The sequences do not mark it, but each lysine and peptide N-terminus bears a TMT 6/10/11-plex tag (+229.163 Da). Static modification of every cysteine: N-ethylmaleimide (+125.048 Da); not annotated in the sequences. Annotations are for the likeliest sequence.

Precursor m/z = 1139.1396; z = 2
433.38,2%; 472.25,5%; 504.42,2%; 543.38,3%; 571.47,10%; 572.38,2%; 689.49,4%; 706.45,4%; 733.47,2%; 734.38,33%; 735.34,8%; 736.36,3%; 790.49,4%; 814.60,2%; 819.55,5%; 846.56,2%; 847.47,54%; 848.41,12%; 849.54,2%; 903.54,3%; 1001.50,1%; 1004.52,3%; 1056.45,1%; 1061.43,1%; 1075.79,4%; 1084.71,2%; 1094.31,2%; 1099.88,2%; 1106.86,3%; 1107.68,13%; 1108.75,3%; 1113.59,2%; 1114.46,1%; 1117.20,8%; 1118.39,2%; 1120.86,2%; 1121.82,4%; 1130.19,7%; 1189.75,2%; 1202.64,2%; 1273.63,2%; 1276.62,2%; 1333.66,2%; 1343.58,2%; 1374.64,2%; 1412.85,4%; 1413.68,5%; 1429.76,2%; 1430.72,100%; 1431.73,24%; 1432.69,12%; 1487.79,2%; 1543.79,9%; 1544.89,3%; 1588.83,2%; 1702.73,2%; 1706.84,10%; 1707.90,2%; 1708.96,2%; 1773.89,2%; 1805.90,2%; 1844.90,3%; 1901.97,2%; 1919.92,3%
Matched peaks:
m/z 504.42: y3+ +AGK
m/z 689.49: y5+ +NA
m/z 790.49: y6+ +T
m/z 903.54: y7+ +L
m/z 1004.52: y8+ +T
m/z 1189.75: y10+ +NA
m/z 1430.72: y13+ +PGS
m/z 1543.79: y14+ +I
m/z 1706.84: y15+ +Y
m/z 1919.92: y17+ +NV
m/z 472.25: b2+ +QN
m/z 571.47: b3+ +V
m/z 734.38: b4+ +Y
m/z 847.47: b5+ +I
m/z 1001.50: b7+ +PG
m/z 1202.64: b9+ +SN
m/z 1273.63: b10+ +A
m/z 1374.64: b11+ +T
m/z 1487.79: b12+ +L
m/z 1588.83: b13+ +T
m/z 1773.89: b15+ +NA
m/z 1844.90: b16+ +A
m/z 1412.85: y13-H2O+
m/z 1413.68: y13-NH3+
m/z 543.38: a3+
m/z 706.45: a4+
m/z 819.55: a5+
m/z 1130.19: p-H2O++
m/z 572.38: b3+ iso1
m/z 735.34: b4+ iso1
m/z 848.41: b5+ iso1
m/z 1431.73: y13+ iso1
m/z 1544.89: y14+ iso1
m/z 1707.90: y15+ iso1
Candidate: QNVYIPGSNATLTNAAGK, probability 0.99
Calculated monoisotopic mass: 2276.2530 Da | Precursor mass error: +5.1 ppm | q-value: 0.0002 | Observed mass: 2276.265 Da

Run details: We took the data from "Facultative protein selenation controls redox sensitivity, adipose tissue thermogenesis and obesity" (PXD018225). This sample is of Mus musculus origin. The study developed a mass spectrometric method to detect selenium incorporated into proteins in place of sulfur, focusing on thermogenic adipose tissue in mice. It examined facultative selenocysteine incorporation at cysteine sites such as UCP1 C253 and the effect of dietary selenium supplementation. The proteins underwent trypsin digestion. Mass spectrometer LTQ Orbitrap Velos, fragmentation CID. Fragments were measured at unit resolution, so match them within 0.5 m/z.